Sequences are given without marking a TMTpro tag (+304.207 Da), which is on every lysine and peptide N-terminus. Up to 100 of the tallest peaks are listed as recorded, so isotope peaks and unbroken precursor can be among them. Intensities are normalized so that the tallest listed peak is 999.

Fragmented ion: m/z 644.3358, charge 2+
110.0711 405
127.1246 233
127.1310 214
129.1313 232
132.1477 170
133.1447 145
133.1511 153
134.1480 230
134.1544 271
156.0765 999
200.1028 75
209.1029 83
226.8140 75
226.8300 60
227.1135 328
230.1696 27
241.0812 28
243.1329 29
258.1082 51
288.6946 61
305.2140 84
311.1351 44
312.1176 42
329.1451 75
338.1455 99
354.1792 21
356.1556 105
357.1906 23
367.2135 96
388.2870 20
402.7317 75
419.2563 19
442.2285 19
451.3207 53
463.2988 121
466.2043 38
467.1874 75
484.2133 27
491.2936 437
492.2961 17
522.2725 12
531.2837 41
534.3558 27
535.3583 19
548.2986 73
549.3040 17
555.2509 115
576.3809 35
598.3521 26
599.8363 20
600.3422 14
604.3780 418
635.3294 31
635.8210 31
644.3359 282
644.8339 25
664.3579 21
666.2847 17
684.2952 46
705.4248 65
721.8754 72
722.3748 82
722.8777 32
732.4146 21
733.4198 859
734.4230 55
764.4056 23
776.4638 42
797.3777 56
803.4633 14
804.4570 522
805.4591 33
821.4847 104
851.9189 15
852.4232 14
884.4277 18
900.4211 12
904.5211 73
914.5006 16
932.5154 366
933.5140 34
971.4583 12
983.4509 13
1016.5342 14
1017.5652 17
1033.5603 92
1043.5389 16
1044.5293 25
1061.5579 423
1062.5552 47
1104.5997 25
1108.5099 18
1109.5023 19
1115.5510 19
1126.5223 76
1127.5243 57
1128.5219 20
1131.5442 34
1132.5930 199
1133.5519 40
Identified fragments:
y1 +H: 156.0765
y2 +A: 227.1135
y3 +E: 356.1556
y4 +Q: 484.2133
y5 +A: 555.2509
y6 +E: 684.2952
y7 +L: 797.3777
b1 +W: 491.2936
b2 +L: 604.3780
b3 +E: 733.4198
b4 +A: 804.4570
b5 +Q: 932.5154
b6 +E: 1061.5579
b7 +A: 1132.5930
y2-H2O: 209.1029
y3-H2O: 338.1455
y4-H2O: 466.2043
y4-NH3: 467.1874
y6-H2O: 666.2847
b5-H2O: 914.5006
b6-H2O: 1043.5389
b6-NH3: 1044.5293
a1: 463.2988
a2: 576.3809
a3: 705.4248
a4: 776.4638
a5: 904.5211
a6: 1033.5603
a7: 1104.5997
precursor-H2O++: 635.3294
precursor-NH3++: 635.8210
precursor++: 644.3359
int. AQ: 200.1028
int. LE: 243.1329
int. QE: 258.1082
int. EAQ-H2O: 311.1351
int. EAQ: 329.1451
int. LEAQ: 442.2285
H immonium: 110.0711
tag ion: 305.2140
reporter ion: 127.1246
reporter ion: 127.1310
reporter ion: 129.1313
reporter ion: 132.1477
reporter ion: 133.1447
reporter ion: 133.1511
reporter ion: 134.1480
reporter ion: 134.1544
b1 isotope: 492.2961
precursor++ isotope: 644.8339
b3 isotope: 734.4230
b4 isotope: 805.4591
b5 isotope: 933.5140
b6 isotope: 1062.5552
Hits:
1) WLEAQEAH 99%
Mods: only the fixed ones
Molecular formula: C52[13C]7H87N13[15N]2O17
Calculated mass: 1286.6580 Da
Share of listed intensity explained: 84%
Bonds covered: 7 of 7
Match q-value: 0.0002
Source protein: Thioredoxin reductase (trxB, Q6MQT7)
Protein's organism: Bdellovibrio bacteriovorus
Neutral mass: 1286.657 Da
Residues the ladder does not order: none

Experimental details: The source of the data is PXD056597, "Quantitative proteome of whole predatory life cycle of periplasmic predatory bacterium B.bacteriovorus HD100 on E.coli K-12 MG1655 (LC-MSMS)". The sample was prepared from Bdellovibrio bacteriovorus HD100. Recorded for this sample: strain: HD100 and K-12 MG1655; material: cell pellet; genotype: wild type; medium: Ca/HEPES buffer. The digesting enzyme was trypsin. Recorded on Orbitrap Fusion Lumos.